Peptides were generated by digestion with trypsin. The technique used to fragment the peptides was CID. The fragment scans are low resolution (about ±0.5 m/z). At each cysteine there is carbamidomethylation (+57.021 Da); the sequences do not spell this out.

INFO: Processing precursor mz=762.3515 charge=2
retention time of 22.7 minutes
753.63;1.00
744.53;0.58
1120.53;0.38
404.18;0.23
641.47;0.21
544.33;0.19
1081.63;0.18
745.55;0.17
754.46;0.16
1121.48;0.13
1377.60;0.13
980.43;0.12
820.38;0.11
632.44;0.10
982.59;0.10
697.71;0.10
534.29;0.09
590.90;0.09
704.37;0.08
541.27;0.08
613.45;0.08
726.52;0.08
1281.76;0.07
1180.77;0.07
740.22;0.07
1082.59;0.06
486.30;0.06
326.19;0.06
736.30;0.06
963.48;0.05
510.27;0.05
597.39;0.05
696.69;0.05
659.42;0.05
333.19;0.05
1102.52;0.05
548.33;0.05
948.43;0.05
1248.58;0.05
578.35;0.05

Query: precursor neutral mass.
By the relation M = (m/z − 1.00728) × 2, M is 1522.688 Da.

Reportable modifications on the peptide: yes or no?
No modifications to list.

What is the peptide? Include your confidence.
EIYREEGAGDAGEK, 0.99

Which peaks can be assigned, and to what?
333.19 y3; 404.18 y4; 704.37 y8; 641.47 y12++; 697.71 y13++; 820.38 b6; 948.43 b8; 1120.53 b10; 1248.58 b12; 1377.60 b13; 632.44 y12-H2O++; 544.33 b4-H2O; 1102.52 b10-H2O; 534.29 a4; 753.63 precursor-H2O++; 1121.48 b10 isotope

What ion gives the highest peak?
You are looking at precursor-H2O++ at m/z 753.63, which corresponds to the whole peptide after loss of water.

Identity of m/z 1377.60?
The ion b13 gives the peak at m/z 1377.60; it corresponds to the first 13 residues (EIYREEGAGDAGE), charge 1+.

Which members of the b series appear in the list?
b6, b8, b10, b12 and b13.

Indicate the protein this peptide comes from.
L-lactate permease (lctP, P55910), residues 271 to 284.